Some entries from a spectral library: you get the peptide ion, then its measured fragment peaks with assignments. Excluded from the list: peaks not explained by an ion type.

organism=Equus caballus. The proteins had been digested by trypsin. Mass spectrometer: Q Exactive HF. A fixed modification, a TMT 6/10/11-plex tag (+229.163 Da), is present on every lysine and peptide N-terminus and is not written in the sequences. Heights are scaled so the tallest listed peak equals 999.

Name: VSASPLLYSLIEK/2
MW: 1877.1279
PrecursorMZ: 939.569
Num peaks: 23
136.0757 57 Imm-Y
230.1699 999 intact tag
301.2431 183 a1
329.2380 239 b1
376.2751 450 y1
416.2701 137 b2
487.3074 248 b3
505.3176 163 y2
546.3452 92 a4
574.3394 340 b4
618.4017 121 y3
731.4850 77 y4
784.4776 166 b6
818.5161 167 y5
897.5596 165 b7
981.5804 177 y6
1060.6223 98 b8
1094.6650 73 y7
1129.6466 69 b9-H2O
1147.6542 63 b9
1260.7375 63 b10
1304.8018 161 y9
1549.9047 104 y12
Certainty: 0.99

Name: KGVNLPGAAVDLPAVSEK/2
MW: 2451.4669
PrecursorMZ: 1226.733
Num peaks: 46
169.0970 48 PA internal
230.1700 999 intact tag
268.1653 37 LPG internal
297.1555 50 PGAA internal
376.2752 547 y1
396.2238 41 PGAAV internal
505.3178 201 y2
511.2505 84 PGAAVD internal
559.4325 116 a1
587.4272 411 b1
592.3495 544 y3
633.8996 105 b9^2+
644.4487 178 b2
683.4345 47 b10^2+
691.4179 209 y4
715.5221 183 a3
740.9469 339 b11^2+
743.5168 219 b3
762.4543 37 y5
797.4890 94 b12^2+
829.5652 58 a4
857.5599 736 b4
859.5075 816 y6
881.5327 35 b14^2+
942.6490 368 a5
970.6440 670 b5
972.5909 497 y7
1087.6189 142 y8
1124.7178 58 b7
1167.7596 49 a8
1186.6868 67 y9
1195.7551 119 b8
1217.7363 56 parent-H2O^2+
1218.2332 149 parent-NH3^2+
1257.7235 73 y10
1266.7922 117 b9
1365.8621 88 b10
1385.7803 37 y12
1480.8881 447 b11
1482.8317 326 y13
1593.9729 153 b12
1595.9253 37 y14
1709.9594 41 y15
1762.0629 38 b14
1861.1305 44 b15
1866.0558 41 y17
Certainty: 0.99

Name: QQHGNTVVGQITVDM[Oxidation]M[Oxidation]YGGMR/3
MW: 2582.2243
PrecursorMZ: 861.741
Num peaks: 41
110.0716 93 Imm-H
175.1188 72 y1
186.0872 67 GQ internal
230.1700 76 intact tag
285.1553 44 VGQ internal
312.1763 102 b3^2+
340.6870 143 b4^2+
358.2281 61 b1
397.7085 456 b5^2+
420.2018 74 y4
439.2269 999 b6-H2O^2+
448.2322 606 b6^2+
486.2868 159 b2
488.7612 259 b7-H2O^2+
497.7665 208 b7^2+
547.3007 151 b8^2+
575.8113 78 b9^2+
583.2650 65 y5
595.3508 37 a3
623.3455 156 b3
639.8405 73 b10^2+
666.3024 34 y6-CH4SO
680.3668 60 b4
794.4095 87 b5
813.3369 81 y7-CH4SO
877.3365 31 y7
877.4459 46 b6-H2O
895.4568 64 b6
928.3638 112 y8-CH4SO
966.5312 39 a7
992.3622 50 y8
994.5255 92 b7
1027.4327 73 y9-CH4SO
1093.5940 51 b8
1128.4800 183 y10-CH4SO
1150.6163 47 b9
1192.4778 61 y10
1241.5645 63 y11-CH4SO
1278.6740 38 b10
1426.6440 96 y13-CH4SO
1525.7108 45 y14-CH4SO
Certainty: 0.99